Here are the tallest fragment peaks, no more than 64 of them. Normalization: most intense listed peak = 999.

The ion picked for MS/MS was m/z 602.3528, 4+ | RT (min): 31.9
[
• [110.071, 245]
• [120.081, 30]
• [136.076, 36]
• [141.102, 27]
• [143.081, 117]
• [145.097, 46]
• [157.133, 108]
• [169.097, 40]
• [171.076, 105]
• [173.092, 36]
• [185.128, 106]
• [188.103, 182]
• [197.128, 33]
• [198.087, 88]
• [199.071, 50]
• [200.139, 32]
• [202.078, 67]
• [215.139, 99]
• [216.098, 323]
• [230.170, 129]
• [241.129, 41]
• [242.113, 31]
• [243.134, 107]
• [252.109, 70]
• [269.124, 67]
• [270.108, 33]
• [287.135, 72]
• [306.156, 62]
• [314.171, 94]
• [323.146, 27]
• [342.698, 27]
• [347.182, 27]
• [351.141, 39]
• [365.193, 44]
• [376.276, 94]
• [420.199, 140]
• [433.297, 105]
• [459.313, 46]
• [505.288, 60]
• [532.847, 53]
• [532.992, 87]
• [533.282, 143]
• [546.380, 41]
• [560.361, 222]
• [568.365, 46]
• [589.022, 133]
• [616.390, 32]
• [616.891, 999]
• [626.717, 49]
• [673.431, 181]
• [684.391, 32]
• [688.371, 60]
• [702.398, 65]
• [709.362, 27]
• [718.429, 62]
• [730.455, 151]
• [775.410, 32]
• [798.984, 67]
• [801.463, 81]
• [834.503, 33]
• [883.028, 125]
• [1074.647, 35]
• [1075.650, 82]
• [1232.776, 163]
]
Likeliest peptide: NTAIEIPAHNIPAFK[+229.1629]PSK[+229.1629]
Reliability: 99%
Modified residues: a TMT 6/10/11-plex tag on K15 and a TMT 6/10/11-plex tag on K18; Elemental formula: C105[13C]8H182N26[15N]2O29; Calculated mass: 2405.3837 Da; Error: -0.6 ppm; Explained intensity: 79%; Backbone bonds with an ion: 14 of 17; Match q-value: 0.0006; Measured neutral mass: 2405.382 Da
Annotated peaks: H immonium = 110.07 | F immonium = 120.08 | internal PA-CO = 141.10 | internal TA-CO = 145.10 | internal AI-CO = 157.13 | internal PA = 169.10 | internal TA = 173.09 | internal AI = 185.13 | a2 = 188.10 | b2-H2O = 198.09 | b2-NH3 = 199.07 | internal IE-CO = 215.14 | b2 = 216.10 | cleaved tag = 230.17 | internal IE = 243.13 | internal HN = 252.11 | b3-H2O = 269.12 | b3-NH3 = 270.11 | b3 = 287.14 | internal PAH = 306.16 | internal AIE = 314.17 | internal AHN = 323.15 | internal HNI = 365.19 | y1 = 376.28 | internal PAHN = 420.20 | y4 2+ = 459.31 | y5 2+ = 532.85 | y10 3+ = 532.99 | internal PAHNI = 533.28 | y3 = 560.36 | y6 2+ = 568.37 | y12 3+ = 589.02 | y7 2+ = 616.89 | y13 3+ = 626.72 | y8 2+ = 673.43 | y9 2+ = 730.46 | y10 2+ = 798.98 | y11 2+ = 834.50 | y12 2+ = 883.03 | y7 = 1232.78

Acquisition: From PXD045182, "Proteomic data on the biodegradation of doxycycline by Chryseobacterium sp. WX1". Taxonomy: Chryseobacterium sp. P567. Sample conditions: strain: WX1; material: cells; time: 24 h; medium: doxycycline degradation medium. The protease used was trypsin. Run on Orbitrap Exploris 480, fragmented with HCD.